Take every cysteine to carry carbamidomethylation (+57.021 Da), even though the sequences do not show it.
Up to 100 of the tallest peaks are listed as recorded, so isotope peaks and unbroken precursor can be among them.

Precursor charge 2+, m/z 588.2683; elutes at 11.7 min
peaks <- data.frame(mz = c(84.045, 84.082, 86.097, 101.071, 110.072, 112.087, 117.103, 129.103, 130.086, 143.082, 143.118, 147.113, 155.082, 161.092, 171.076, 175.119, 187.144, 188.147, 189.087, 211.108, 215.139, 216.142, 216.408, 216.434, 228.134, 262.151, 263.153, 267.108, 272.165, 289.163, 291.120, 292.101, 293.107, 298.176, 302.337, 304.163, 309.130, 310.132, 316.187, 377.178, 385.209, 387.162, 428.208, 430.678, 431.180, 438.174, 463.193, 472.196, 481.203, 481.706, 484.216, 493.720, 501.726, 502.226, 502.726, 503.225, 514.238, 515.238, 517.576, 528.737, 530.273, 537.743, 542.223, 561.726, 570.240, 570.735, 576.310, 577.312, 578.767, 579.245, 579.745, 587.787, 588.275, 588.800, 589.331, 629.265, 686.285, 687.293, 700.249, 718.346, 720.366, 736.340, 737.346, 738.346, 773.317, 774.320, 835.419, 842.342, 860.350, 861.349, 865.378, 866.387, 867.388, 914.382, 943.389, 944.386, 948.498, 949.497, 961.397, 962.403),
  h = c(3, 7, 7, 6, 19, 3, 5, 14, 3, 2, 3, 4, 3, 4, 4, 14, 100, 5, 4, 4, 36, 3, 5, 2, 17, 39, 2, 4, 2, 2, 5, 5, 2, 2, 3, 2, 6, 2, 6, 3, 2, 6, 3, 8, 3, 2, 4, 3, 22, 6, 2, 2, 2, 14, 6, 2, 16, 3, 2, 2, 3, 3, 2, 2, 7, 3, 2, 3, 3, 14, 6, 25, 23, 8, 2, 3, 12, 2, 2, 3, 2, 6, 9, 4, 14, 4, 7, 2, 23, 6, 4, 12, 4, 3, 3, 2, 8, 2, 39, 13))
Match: TLTSSGDHDSR (99%)
Formula: C45H74N16O21
Theoretical neutral mass: 1174.5214 Da
Intensity explained: 58%
Backbone bonds with an ion: 10 of 10
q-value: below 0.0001
Stretches of unproven order: none
Explained peaks:
y1+	175.119
y2+	262.151
y3+	377.178
y4+	514.238
y5+	629.265
y6+	686.285
y7+	773.317
y7++	387.162
y8+	860.350
y8++	430.678
y9+	961.397
y9++	481.203
y10++	537.743
b2+	215.139
b3+	316.187
b9+	914.382
y8-H2O+	842.342
y9-H2O+	943.389
y9-H2O++	472.196
y10-H2O++	528.737
b3-H2O+	298.176
b4-H2O+	385.209
a2+	187.144
TS-CO internal	161.092
TS-H2O internal	171.076
TS internal	189.087
imm L/I	86.097
imm H	110.072
imm R-NH3	112.087
a2+ isotope	188.147
b2+ isotope	216.142
y2+ isotope	263.153
y8++ isotope	431.180
y9++ isotope	481.706
y4+ isotope	515.238
y6+ isotope	687.293
y7+ isotope	774.320
y8+ isotope	861.349
y9-H2O+ isotope	944.386
y9+ isotope	962.403
Apparently also in the isolation window: GNHECSSINR (2+), giving y2+ 289.163, b3+ 309.130, b4+ 438.174, y5+ 576.310, y6+ 736.340

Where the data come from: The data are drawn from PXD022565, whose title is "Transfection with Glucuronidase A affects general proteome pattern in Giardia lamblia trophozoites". Organism(s): Giardia duodenalis assemblage B. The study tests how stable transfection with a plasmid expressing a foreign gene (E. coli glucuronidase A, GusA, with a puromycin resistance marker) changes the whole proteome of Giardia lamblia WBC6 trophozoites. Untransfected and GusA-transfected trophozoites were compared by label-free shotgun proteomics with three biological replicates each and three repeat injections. Experimental condition: strain: WBC6; material: trophozoites; genotype: wild type (untransfected); medium: modified TYI-S-33. Proteins were subjected to digestion with trypsin. MS2 spectra: HCD, acquired on Q Exactive HF.